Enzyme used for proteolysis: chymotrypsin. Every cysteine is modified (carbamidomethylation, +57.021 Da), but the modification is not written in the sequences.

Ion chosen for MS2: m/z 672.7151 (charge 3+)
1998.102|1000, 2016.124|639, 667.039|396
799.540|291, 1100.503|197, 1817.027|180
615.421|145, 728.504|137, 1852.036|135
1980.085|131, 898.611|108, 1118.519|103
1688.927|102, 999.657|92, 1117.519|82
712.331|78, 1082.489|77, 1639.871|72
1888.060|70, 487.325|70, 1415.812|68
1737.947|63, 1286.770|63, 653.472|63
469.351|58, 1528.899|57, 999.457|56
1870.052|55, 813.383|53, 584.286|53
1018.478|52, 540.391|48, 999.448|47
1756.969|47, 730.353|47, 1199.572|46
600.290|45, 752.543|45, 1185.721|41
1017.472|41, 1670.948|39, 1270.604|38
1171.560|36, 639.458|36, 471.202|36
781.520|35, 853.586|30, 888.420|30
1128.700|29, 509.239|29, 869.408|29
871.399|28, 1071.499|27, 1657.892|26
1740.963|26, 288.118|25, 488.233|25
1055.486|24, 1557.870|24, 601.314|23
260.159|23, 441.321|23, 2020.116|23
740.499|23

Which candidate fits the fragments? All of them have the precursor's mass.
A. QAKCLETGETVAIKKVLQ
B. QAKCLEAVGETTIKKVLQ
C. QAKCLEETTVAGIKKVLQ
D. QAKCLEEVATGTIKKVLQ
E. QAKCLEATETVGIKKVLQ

Which one? A, QAKCLETGETVAIKKVLQ. b and y ions matched in the spectrum: 25 for A, 16 for B, 16 for C, 16 for D and 16 for E.

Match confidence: very high
Matched peaks: 2016.124 -> precursor, 667.039 -> precursor-NH3^3, 799.540 -> y(7), 1100.503 -> b(10)-H2O, 1817.027 -> y(16), 615.421 -> y(5), 728.504 -> y(6), 1852.036 -> b(17)-H2O, 898.611 -> y(8), 1118.519 -> b(10), 1688.927 -> y(15), 999.657 -> y(9), 1888.060 -> y(17), 487.325 -> y(4), 1415.812 -> y(13), 1286.770 -> y(12), 469.351 -> IKKV internal, 1528.899 -> y(14), 999.457 -> b(9)-H2O, 1870.052 -> b(17), 584.286 -> b(5)-NH3, 1018.478 -> b(9) 13C, 1756.969 -> b(16), 730.353 -> b(6), 1199.572 -> b(11)-H2O, 600.290 -> b(11)-H2O^2, 1185.721 -> y(11), 1017.472 -> b(9), 1270.604 -> b(12)-H2O, 471.202 -> b(4)-NH3, 888.420 -> b(8), 1128.700 -> y(10), 509.239 -> b(9)^2, 871.399 -> b(8)-NH3, 1657.892 -> b(15), 288.118 -> ETG internal, 488.233 -> b(4), 601.314 -> b(5), 260.159 -> y(2), 441.321 -> AIKK internal